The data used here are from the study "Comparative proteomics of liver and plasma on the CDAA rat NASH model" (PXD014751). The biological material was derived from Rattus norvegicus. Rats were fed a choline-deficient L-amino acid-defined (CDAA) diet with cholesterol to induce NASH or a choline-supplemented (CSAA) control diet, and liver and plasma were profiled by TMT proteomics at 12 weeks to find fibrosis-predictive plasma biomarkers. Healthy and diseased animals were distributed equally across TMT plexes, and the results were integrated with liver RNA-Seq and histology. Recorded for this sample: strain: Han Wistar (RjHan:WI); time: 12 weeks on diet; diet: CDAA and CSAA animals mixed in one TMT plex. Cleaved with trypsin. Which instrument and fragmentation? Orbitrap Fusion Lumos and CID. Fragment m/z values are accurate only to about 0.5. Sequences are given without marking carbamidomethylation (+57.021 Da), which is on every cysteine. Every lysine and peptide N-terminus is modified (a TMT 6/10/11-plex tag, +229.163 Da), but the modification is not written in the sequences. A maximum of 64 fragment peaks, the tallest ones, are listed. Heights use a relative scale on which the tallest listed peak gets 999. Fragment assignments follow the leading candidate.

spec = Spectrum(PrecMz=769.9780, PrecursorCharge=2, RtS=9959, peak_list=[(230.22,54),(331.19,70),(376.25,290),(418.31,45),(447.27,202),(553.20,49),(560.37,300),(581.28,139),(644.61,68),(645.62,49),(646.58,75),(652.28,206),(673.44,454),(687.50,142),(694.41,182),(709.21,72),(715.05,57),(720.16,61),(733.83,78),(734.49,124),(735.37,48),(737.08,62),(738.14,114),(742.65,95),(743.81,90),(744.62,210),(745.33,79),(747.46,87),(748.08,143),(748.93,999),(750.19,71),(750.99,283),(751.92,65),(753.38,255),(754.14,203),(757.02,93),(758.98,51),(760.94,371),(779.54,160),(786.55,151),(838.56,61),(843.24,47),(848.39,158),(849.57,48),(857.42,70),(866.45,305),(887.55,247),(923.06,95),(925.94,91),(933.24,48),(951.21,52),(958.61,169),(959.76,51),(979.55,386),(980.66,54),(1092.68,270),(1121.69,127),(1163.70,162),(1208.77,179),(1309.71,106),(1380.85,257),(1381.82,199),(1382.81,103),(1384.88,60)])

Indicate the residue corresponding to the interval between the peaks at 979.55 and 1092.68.
The interval measures 113.13 and matches leucine or isoleucine (L/I), residue mass 113.08.

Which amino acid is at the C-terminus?
K, lysine.

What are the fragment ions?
{"376.25": "y1", "447.27": "y2", "560.37": "y3", "673.44": "y4", "786.55": "y5", "887.55": "y6", "958.61": "y7", "1121.69": "y8", "1208.77": "y9", "331.19": "b1", "418.31": "b2", "581.28": "b3", "652.28": "b4", "753.38": "b5", "866.45": "b6", "979.55": "b7", "1092.68": "b8", "1163.70": "b9", "848.39": "b6-H2O", "553.20": "a3", "838.56": "a6", "760.94": "parent-H2O 2+", "849.57": "b6-H2O isotope", "959.76": "y7 isotope", "980.66": "b7 isotope"}

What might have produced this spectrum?
TSYATIILAK 99%

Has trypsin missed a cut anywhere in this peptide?
None were missed.

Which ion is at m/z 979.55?
The ion at m/z 979.55 is b7, corresponding to the first 7 residues (TSYATII), charge 1+.

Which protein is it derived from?
Microsomal glutathione S-transferase 1 (Mgst1, P08011), residues 17 to 26.